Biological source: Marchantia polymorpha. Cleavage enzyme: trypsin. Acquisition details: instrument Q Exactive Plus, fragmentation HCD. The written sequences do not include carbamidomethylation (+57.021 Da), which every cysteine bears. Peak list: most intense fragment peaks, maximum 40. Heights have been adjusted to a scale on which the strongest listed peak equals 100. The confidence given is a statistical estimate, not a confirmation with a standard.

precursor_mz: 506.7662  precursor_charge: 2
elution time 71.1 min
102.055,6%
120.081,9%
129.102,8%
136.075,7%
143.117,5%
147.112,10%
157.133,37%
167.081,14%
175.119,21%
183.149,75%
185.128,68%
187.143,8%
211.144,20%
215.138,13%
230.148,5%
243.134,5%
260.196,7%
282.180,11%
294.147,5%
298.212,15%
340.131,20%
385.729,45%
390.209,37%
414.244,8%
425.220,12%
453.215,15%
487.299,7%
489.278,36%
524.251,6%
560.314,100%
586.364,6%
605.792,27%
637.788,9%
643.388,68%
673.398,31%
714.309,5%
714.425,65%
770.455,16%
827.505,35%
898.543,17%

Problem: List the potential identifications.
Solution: (-17.03)-QMPIAVNTR (confidence 99%)

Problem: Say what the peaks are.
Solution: 175.119: y1, 390.209: y3, 489.278: y4, 560.314: y5, 673.398: y6, 770.455: y7, 385.729: y7++, 340.131: b3, 453.215: b4, 524.251: b5, 425.220: a4, 282.180: internal-PIA

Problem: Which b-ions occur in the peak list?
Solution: b3, b4 and b5.

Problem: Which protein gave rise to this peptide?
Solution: (S)-coclaurine N-methyltransferase (AXG93_4461s1590, A0A176WPY3), residues 66 to 74.